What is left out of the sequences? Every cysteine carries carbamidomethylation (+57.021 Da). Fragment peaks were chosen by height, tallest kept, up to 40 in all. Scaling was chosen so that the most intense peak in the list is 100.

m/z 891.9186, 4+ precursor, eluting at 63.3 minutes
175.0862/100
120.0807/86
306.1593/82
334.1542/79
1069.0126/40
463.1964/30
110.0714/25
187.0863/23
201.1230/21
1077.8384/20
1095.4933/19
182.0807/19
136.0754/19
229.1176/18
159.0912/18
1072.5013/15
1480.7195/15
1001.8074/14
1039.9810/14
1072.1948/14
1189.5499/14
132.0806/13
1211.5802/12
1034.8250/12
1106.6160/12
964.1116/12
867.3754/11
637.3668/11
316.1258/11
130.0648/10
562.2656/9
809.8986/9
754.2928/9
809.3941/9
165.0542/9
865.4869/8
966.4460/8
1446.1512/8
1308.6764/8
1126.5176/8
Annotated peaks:
immonium H	110.0714
immonium F	120.0807
immonium Y	136.0754
immonium W	159.0912
y1	182.0807
int. IS	201.1230
int. EV	229.1176
a2	306.1593
int. WE	316.1258
b2	334.1542
b3	463.1964
b4	562.2656
y5	637.3668
y14^2+	809.3941
y14^2+ M+1	809.8986
y26^3+	964.1116
y27^3+	1001.8074
y28^3+	1034.8250
y19^2+	1069.0126
y29^3+	1077.8384
y9	1106.6160
y20^2+	1126.5176
y22^2+	1211.5802
y11	1308.6764
y13	1480.7195
First choice: FWEVISDEHGIDPTGTYHGDSDLQLDRISVY [99%]
PTMs: none | Chemical formula: C159H230N40O54 | Mass error: -0.8 ppm | Intensity explained: 69% | Bonds covered: 13 of 30 | From protein: Tubulin beta chain (TUBB, P07437) | Taxon: Homo sapiens | Residues whose order the peaks leave open: F1-W2, S6-H9, G10-I11, P13-Y17, G19-D20, S21-D22, L23-D26, R27-V30

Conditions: Material from Homo sapiens was analysed. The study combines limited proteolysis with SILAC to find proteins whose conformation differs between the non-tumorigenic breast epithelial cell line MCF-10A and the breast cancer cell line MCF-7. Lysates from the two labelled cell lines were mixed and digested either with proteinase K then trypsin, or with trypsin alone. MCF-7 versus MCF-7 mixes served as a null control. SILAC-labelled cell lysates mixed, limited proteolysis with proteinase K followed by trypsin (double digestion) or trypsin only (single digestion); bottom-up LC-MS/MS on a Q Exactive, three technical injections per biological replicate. Fragmented by HCD.